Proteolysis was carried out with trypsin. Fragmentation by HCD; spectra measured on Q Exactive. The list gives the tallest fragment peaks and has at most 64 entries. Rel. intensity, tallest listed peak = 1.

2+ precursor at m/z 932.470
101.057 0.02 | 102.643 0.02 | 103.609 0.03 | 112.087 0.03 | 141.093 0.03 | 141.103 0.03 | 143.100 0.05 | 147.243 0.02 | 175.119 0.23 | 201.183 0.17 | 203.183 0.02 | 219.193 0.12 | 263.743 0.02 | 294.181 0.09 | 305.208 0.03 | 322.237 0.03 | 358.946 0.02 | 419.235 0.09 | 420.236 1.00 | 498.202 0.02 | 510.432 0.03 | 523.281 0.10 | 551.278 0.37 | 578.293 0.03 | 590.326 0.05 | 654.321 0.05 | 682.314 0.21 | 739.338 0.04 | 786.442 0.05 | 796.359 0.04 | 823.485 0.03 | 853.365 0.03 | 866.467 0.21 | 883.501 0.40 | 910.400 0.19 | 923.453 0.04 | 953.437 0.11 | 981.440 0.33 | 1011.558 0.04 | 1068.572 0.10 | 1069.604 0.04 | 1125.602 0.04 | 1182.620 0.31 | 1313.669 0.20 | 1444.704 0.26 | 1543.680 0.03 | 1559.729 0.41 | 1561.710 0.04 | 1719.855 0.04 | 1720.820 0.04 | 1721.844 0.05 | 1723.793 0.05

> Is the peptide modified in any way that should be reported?
Yes. To report: an iTRAQ 8-plex tag on the N-terminus.

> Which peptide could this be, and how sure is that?
(itraq8)-DMMGGGGAPPVSQSLR
Estimated confidence: 0.99

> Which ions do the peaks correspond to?
R-NH3 immonium at 112.087, y(1) at 175.119, PPV internal at 294.181, b(1) at 420.236, a(2) at 523.281, b(2) at 551.278, y(5) at 590.326, a(3) at 654.321, b(3) at 682.314, b(4) at 739.338, y(7) at 786.442, b(5) at 796.359, y(8)-NH3 at 866.467, y(8) at 883.501, b(7) at 910.400, precursor-H2O^2 at 923.453, b(8) at 981.440, y(10) at 1011.558, y(11) at 1068.572, y(12) at 1125.602, y(13) at 1182.620, y(14) at 1313.669, y(15) at 1444.704, b(14)-NH3 at 1559.729